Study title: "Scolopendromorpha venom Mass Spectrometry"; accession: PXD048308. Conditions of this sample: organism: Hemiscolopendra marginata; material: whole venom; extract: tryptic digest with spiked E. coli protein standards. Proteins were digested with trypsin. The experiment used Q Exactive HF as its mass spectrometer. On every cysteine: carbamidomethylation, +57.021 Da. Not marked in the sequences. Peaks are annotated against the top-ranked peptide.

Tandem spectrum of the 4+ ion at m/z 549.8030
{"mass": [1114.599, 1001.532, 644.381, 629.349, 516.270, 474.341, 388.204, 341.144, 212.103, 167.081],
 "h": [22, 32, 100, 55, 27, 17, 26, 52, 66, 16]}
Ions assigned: y5 644.38, y8 1001.53, y9 1114.60, b3 388.20, b4 516.27, b5 629.35, internal-PN 212.10, internal-PNE 341.14
Suggested sequence: LHHQLIPNEIEVEPRFPK 90%
Modifications: none
Chemical formula: C101H158N28O27
Calculated mass: 2195.1851 Da
Error: -1.0 ppm
Explained intensity: 92%
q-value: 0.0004
Residues the ladder does not order: L1-H3, I6-E9, E11-E13, P14-K18